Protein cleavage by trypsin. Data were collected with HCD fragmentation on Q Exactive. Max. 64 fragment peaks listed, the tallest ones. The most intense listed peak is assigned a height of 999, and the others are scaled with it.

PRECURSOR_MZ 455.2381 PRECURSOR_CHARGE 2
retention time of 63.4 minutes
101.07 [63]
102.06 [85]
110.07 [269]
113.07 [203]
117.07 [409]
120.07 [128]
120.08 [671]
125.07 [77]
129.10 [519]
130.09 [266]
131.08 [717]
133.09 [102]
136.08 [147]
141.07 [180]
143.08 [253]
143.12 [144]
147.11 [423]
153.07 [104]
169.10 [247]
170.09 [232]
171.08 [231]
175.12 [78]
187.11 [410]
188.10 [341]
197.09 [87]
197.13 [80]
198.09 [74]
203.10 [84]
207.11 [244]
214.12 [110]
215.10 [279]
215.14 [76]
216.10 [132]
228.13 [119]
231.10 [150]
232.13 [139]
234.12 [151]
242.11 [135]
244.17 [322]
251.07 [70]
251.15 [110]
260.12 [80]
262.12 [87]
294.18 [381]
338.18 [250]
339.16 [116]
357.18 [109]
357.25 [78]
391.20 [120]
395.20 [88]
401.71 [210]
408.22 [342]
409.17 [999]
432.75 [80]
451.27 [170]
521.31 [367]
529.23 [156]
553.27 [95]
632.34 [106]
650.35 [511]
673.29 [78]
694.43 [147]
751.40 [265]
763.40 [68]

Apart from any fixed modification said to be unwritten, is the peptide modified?
Yes (carbamidomethylation on the N-terminus).

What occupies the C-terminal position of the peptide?
Lysine (K)

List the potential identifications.
- [Carbamidomethyl]-TTEINFK (90%)

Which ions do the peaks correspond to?
102.06: immonium E
120.08: immonium F
129.10: y1-H2O
130.09: y1-NH3
131.08: a1
147.11: y1
232.13: a2
242.11: b2-H2O
260.12: b2
294.18: y2
357.18: int EIN
391.20: y3-NH3
408.22: y3
521.31: y4
632.34: y5-H2O
650.35: y5
751.40: y6